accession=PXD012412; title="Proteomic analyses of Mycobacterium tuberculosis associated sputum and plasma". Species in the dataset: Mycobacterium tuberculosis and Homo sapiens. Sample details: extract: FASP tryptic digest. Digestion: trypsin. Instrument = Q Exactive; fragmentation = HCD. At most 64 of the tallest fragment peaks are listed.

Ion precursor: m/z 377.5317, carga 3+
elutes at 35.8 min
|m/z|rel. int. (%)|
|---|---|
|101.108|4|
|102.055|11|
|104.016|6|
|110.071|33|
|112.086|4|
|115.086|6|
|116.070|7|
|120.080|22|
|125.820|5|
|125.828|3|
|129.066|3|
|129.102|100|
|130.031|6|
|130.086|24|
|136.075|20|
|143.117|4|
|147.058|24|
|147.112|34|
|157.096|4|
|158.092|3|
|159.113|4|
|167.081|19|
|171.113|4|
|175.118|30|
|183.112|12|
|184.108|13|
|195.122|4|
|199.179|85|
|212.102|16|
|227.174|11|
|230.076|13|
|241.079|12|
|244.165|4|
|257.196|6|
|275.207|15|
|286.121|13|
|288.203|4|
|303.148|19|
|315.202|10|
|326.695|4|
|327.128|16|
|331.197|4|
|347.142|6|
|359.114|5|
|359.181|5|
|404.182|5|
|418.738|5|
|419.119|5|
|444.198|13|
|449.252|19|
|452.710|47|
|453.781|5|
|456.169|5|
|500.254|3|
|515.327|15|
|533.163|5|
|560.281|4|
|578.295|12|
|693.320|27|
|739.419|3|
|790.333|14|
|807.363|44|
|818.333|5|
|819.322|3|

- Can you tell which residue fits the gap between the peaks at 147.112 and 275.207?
  Delta = 128.095; match: lysine (K) (residue mass 128.095).

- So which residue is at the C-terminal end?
  K, that is, lysine.

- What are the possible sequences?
  ILPNDEC[Propionamide]KK
Probability: 0.90

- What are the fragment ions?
  129.10 (y1-H2O), 199.18 (a2), 452.71 (y7^2+), 807.36 (y6), 147.11 (y1), 693.32 (y5), 130.09 (y1-NH3), 449.25 (y3), 327.13 (internal PND), 275.21 (y2), 790.33 (y6-NH3), 444.20 (y7-NH3^2+), 578.30 (y4), 227.17 (b2), 102.06 (Imm-E), 257.20 (y2-H2O), 533.16 (internal NDEC[Propionamide]), 419.12 (internal DEC[Propionamide]), 456.17 (internal PNDE), 404.18 (y6^2+), 560.28 (y4-H2O), 101.11 (Imm-K)

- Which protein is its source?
  Kallikrein-1 (KLK1, P06870, Homo sapiens), residues 179 to 187.